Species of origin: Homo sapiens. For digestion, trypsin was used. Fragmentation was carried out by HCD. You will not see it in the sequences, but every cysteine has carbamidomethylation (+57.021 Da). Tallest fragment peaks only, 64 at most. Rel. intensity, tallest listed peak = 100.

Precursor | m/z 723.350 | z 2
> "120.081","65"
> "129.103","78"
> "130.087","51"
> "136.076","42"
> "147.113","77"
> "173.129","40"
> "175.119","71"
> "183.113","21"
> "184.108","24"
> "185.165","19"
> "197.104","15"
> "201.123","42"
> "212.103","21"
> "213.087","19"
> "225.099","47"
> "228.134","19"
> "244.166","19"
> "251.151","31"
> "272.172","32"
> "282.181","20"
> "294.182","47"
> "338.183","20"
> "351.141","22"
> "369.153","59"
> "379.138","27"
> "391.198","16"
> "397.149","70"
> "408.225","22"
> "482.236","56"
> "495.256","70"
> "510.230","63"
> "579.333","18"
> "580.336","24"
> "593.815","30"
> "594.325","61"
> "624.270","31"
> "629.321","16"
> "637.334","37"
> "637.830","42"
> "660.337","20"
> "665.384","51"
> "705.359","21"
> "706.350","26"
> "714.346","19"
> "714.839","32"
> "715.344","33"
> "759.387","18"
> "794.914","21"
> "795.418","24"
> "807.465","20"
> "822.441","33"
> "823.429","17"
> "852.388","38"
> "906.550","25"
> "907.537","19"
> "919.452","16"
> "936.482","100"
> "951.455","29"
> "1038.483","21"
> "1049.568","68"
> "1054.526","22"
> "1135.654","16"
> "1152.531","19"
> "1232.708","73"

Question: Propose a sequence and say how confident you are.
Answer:
  GDSHLNVQ[+0.9840]VSNFK | 90%

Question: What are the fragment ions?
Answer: y1 (147.113) | y2 (294.182) | y3 (408.225) | y4 (495.256) | y5 (594.325) | y7 (822.441) | y8 (936.482) | y9 (1049.568) | y10++ (593.815) | y11++ (637.334) | b4 (397.149) | b5 (510.230) | b6 (624.270) | b8 (852.388) | b9 (951.455) | b10 (1038.483) | b11 (1152.531) | y1-H2O (129.103) | y1-NH3 (130.087) | y3-NH3 (391.198) | y6-H2O (705.359) | y6-NH3 (706.350) | y8-NH3 (919.452) | b4-H2O (379.138) | a4 (369.153) | a5 (482.236) | p-H2O++ (714.346) | p-NH3++ (714.839) | internal SH-CO (197.104) | internal SH (225.099) | internal LN (228.134) | internal HL (251.151) | internal SHL (338.183) | imm(F) (120.081) | y11++ isotope (637.830) | p-NH3++ isotope (715.344)